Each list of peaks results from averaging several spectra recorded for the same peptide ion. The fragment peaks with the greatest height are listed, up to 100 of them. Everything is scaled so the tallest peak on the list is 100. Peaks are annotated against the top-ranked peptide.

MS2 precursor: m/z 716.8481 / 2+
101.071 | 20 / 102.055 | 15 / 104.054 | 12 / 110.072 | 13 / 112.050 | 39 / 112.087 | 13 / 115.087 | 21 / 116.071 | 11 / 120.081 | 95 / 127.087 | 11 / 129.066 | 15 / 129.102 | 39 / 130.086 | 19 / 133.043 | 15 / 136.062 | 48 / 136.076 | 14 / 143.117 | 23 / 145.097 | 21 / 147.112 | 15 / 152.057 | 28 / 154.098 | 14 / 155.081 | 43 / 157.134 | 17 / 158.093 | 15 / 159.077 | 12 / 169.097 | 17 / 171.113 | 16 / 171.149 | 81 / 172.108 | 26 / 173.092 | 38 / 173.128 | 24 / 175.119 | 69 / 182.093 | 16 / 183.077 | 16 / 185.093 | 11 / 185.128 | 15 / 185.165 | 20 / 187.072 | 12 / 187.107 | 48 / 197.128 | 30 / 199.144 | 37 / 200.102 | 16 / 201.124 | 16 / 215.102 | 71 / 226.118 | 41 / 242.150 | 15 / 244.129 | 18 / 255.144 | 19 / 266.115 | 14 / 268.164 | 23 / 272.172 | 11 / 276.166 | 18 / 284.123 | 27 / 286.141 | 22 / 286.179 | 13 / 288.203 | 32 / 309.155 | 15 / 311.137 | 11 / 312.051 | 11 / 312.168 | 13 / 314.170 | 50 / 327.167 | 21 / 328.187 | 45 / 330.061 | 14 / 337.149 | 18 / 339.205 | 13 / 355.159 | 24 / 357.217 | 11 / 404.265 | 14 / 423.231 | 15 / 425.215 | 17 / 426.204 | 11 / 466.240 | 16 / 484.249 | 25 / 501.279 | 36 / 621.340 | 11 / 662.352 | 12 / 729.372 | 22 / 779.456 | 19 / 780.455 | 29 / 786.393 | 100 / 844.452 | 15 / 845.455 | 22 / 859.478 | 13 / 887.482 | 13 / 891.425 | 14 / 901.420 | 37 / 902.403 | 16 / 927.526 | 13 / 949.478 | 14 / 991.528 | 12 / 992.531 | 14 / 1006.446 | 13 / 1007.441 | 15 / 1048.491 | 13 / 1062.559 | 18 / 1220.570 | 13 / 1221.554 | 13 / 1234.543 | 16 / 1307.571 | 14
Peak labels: 175.119 [y1 +R], 276.166 [y2 +T], 501.279 [y4 +PQ], 729.372 [y6 +PM], 786.393 [y7 +G], 901.420 [y8 +D], 1048.491 [y9 +F], 1234.543 [y11 +DA], 199.144 [b2 +VV], 314.170 [b3 +D], 158.093 [y1-NH3], 484.249 [y4-NH3], 171.149 [a2], 286.179 [a3], 286.141 [internal VDA], 309.155 [internal PQT-H2O], 327.167 [internal PQT], 101.071 [Imm-Q], 104.054 [Imm-M], 112.087 [Imm-R-NH3], 120.081 [Imm-F]
Peptide: VVDAFDGPMPQTR
Reliability: 99%
Modifications: none | Molecular formula: C62H97N17O20S | Calculated monoisotopic mass: 1431.6816 Da | Matched intensity: 32% | Species: Escherichia coli | Order not fixed by the main ion series: P8-M9, P10-Q11

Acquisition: The sample is from Escherichia coli. How were the ions fragmented? By HCD.